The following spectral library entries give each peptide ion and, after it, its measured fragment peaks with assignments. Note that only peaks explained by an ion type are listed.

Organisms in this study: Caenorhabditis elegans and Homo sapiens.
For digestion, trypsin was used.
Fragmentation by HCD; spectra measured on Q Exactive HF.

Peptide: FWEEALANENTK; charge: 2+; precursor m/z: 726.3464
102.06 25 immonium E
120.08 100 immonium F
129.10 51 y(1)-H2O
130.09 36 y(1)-NH3
147.11 59 y(1)
159.09 23 immonium W
306.16 37 a(2)
334.15 33 b(2)
362.20 12 y(3)
473.24 17 y(4)-H2O
605.29 15 y(5)
676.32 20 y(6)
789.40 11 y(7)
860.45 13 y(8)
989.49 16 y(9)
1118.53 21 y(10)
ID confidence: 0.99

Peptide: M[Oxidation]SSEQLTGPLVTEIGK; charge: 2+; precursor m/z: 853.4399
129.10 23 y(1)-H2O
130.09 13 y(1)-NH3
147.11 20 y(1)
171.08 15 b(2)-CH4SO
183.15 11 int(PL-CO)
186.12 12 y(2)-H2O
187.11 7 y(2)-NH3
197.13 7 int(LT-H2O)
199.07 9 int(SE-H2O)
201.12 7 int(VT)
204.13 57 y(2)
207.08 35 a(2)
211.14 11 int(PL)
213.16 6 int(LV)
215.14 9 int(LT)
217.06 14 b(2)-H2O
217.08 9 int(SE)
231.10 9 int(TE)
235.07 100 b(2)
242.15 9 int(QL)
243.13 12 int(EI)
258.11 16 b(3)-CH4SO
268.17 8 int(GPL)
304.10 19 b(3)-H2O
310.21 7 int(PLV)
317.22 36 y(3)
322.11 15 b(3)
327.13 8 int(SEQ-H2O)
345.14 19 int(SEQ)
367.23 6 int(GPLV)
428.25 9 y(4)-H2O
432.17 6 int(SSEQ)
433.14 23 b(4)-H2O
446.26 22 y(4)
451.15 20 b(4)
515.21 7 b(5)-CH4SO
540.30 8 int(PLVTE)
547.31 69 y(5)
561.20 8 b(5)-H2O
579.21 21 b(5)
646.38 20 y(6)
856.52 31 y(8)
913.54 75 y(9)
1014.58 90 y(10)
1127.67 43 y(11)
1238.70 14 y(12)-NH3
1255.74 14 y(12)
1384.76 9 y(13)
1471.79 7 y(14)
ID confidence: 0.99

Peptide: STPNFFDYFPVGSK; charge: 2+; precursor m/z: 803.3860
120.08 19 immonium F
129.10 7 y(1)-H2O
130.09 4 y(1)-NH3
136.08 8 immonium Y
147.11 8 y(1)
161.09 12 a(2)
169.13 5 int(PV-CO)
184.11 14 int(PN-CO)
189.09 8 b(2)
197.13 5 int(PV)
199.11 2 int(TP)
212.10 92 int(PN)
234.12 8 int(NF-CO)
234.15 7 y(2)
254.15 7 int(PVG)
262.12 5 int(NF)
263.10 2 int(FD)
267.15 3 int(FF-CO)
273.16 3 y(3)-H2O
279.10 2 int(DY)
283.14 2 int(YF-CO)
291.17 35 y(3)
295.14 2 int(FF)
311.14 3 int(YF)
341.19 6 int(PVGS)
359.17 31 int(PNF)
390.24 5 y(4)
409.19 2 int(NFF)
469.28 10 y(5)-H2O
487.29 100 y(5)
506.24 5 int(PNFF)
523.22 2 int(DYFP)
524.21 2 int(NFFD)
573.24 3 int(FFDY)
616.35 3 y(6)-H2O
621.27 10 int(PNFFD)
634.36 26 y(6)
700.83 2 y(12)-NH3^2+
709.34 7 y(12)^2+
784.33 3 int(PNFFDY)
797.42 20 y(7)
912.45 26 y(8)
1059.52 29 y(9)
1206.59 19 y(10)
1303.59 2 y(11)-NH3
1320.63 11 y(11)
1417.68 4 y(12)
ID confidence: 0.99

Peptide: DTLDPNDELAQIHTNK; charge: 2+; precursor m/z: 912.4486
129.10 57 y(1)-H2O
130.09 30 y(1)-NH3
147.11 39 y(1)
189.09 51 a(2)
199.07 25 b(2)-H2O
217.08 100 b(2)
261.16 28 y(2)
312.16 46 b(3)-H2O
327.13 29 int(DPN)
330.17 18 b(3)
362.20 37 y(3)
427.18 17 b(4)-H2O
445.20 14 b(4)
456.17 28 int(PNDE)
481.25 20 y(4)-H2O
499.26 85 y(4)
569.25 26 int(PNDEL)
612.35 25 y(5)
690.35 83 y(12)^2+
740.41 27 y(6)
811.44 50 y(7)
900.37 17 b(8)
924.53 28 y(8)
1053.57 20 y(9)
1168.58 27 y(10)
1282.65 21 y(11)
1379.69 92 y(12)
ID confidence: 0.99